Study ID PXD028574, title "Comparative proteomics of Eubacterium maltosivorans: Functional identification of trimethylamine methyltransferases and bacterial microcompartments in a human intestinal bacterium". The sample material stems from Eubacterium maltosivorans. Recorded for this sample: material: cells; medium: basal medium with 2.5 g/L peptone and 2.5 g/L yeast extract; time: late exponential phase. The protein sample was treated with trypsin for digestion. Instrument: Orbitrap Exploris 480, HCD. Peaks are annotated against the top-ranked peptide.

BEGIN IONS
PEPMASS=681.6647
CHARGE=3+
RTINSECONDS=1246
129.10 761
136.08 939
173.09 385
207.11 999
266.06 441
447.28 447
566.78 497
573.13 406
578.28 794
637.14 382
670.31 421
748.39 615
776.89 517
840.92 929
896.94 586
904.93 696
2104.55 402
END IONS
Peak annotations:
m/z 578.28: y6+
m/z 748.39: y8+ +AV
m/z 840.92: y17++
m/z 904.93: y18++ +Q
m/z 129.10: y1-H2O+
m/z 207.11: a2+
m/z 136.08: immonium Y
ID: AYQEAGRYGDALAVASSADK
Posterior probability: 60%